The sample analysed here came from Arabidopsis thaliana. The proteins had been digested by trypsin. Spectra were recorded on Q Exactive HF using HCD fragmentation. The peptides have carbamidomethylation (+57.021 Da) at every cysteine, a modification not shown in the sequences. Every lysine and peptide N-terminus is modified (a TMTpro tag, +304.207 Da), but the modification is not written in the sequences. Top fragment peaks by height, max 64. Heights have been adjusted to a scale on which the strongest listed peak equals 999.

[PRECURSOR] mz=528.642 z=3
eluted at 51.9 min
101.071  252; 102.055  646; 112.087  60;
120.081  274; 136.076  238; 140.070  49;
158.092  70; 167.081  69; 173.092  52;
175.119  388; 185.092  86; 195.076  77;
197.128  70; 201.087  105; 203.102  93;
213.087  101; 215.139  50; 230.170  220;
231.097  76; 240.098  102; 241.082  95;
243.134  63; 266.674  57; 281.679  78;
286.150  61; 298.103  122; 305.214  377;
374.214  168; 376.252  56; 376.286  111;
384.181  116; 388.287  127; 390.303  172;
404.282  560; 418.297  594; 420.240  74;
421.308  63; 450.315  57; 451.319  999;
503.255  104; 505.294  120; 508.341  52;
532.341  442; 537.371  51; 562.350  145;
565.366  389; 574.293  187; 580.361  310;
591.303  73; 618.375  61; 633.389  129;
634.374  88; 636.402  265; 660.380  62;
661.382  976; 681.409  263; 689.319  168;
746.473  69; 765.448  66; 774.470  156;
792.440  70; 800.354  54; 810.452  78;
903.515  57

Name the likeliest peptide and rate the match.
VQELETEK
Probability correct: 0.99
Could also be: -

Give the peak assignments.
451.32: y1, 661.38: b3, 102.06: imm. E, 404.28: b1, 532.34: b2, 305.21: intact tag, 580.36: y2, 681.41: y3, 101.07: imm. Q, 774.47: b4, 562.35: y2-18, 633.39: a3, 376.29: a1, 810.45: y4, 281.68: y2-18^2, 792.44: y4-18, 746.47: a4, 903.52: b5